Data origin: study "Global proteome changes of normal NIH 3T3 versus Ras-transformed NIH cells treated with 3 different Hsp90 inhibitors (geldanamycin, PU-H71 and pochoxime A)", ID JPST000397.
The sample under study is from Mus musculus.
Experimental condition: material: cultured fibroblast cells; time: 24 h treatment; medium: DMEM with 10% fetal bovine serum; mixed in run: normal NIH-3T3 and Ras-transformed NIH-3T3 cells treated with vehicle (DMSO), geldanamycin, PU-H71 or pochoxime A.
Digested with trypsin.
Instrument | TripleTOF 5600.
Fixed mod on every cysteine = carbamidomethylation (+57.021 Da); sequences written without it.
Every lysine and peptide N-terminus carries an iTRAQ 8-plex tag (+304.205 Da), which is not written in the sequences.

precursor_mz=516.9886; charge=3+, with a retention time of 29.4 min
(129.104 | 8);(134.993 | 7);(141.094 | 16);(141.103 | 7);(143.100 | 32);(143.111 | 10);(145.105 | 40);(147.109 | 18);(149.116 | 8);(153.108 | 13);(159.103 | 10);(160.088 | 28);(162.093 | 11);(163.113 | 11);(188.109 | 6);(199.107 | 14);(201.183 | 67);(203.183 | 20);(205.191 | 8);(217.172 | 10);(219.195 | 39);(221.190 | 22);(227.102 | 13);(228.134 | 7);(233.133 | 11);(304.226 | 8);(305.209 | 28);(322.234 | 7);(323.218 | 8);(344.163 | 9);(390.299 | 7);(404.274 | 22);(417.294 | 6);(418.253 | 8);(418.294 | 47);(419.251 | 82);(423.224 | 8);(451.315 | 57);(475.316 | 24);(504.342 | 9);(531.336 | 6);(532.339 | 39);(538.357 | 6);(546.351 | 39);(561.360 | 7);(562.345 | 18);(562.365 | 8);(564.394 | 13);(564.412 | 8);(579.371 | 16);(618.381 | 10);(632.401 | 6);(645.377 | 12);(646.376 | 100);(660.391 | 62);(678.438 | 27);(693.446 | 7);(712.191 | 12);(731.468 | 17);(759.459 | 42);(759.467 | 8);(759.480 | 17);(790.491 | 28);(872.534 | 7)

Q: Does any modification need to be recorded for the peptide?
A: Modifications to report: none.

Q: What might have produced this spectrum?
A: LQNVPELK, probability 99%

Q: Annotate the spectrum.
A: cleaved tag = 305.209, a1 = 390.299, b1 = 418.294, y1 = 451.315, b2 = 546.351, y2 = 564.394, a3 = 632.401, b3 = 660.391, y3 = 693.446, a4 = 731.468, b4 = 759.467, y4 = 790.491, y5-NH3 = 872.534

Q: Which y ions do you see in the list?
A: y1, y2, y3 and y4.